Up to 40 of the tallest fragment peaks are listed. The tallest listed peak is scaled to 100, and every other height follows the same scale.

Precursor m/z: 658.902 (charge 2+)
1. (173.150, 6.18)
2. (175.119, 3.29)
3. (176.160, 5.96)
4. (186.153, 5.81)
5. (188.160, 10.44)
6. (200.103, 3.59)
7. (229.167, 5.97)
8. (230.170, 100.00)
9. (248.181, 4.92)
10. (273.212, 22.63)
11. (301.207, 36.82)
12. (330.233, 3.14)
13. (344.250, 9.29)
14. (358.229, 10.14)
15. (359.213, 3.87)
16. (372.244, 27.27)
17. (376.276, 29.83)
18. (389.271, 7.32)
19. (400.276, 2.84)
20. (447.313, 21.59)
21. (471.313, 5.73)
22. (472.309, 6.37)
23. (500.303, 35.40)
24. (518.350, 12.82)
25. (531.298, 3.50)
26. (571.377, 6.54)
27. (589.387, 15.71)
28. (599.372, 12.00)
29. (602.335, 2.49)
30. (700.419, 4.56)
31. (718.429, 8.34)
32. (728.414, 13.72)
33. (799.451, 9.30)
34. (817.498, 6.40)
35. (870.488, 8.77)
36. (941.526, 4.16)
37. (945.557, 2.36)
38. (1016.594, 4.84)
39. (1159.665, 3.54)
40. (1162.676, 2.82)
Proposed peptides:
  (tmt)-AVAQEAAAK(tmt) - about even, 45%
  (tmt)-VAAQEAAAK(tmt) - less likely, 30%
  another sequence or form - less likely, 25%
Two adjacent residues could be the other way round.
Measured neutral mass: 1315.789 Da
Fragment assignments under the best match: y1+ +K(tmt) (376.276) | y2+ +A (447.313) | y3+ +A (518.350) | y4+ +A (589.387) | y5+ +E (718.429) | y8+ +VAQ (1016.594) | b1+ +(tmt)-A (301.207) | b2+ +V (400.276) | b3+ +A (471.313) | b4+ +Q (599.372) | b5+ +E (728.414) | b6+ +A (799.451) | b7+ +A (870.488) | b8+ +A (941.526) | y4-H2O+ (571.377) | y5-H2O+ (700.419) | a1+ (273.212) | int. AQ (200.103) | cleaved tag (230.170)

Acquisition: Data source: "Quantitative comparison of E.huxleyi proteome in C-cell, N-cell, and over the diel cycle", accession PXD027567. The analysed material came from Emiliania huxleyi. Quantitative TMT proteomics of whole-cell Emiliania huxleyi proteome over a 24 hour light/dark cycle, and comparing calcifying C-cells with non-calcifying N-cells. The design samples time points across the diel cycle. The sample was digested using trypsin. Mass spectrometer Q Exactive HF, fragmentation HCD.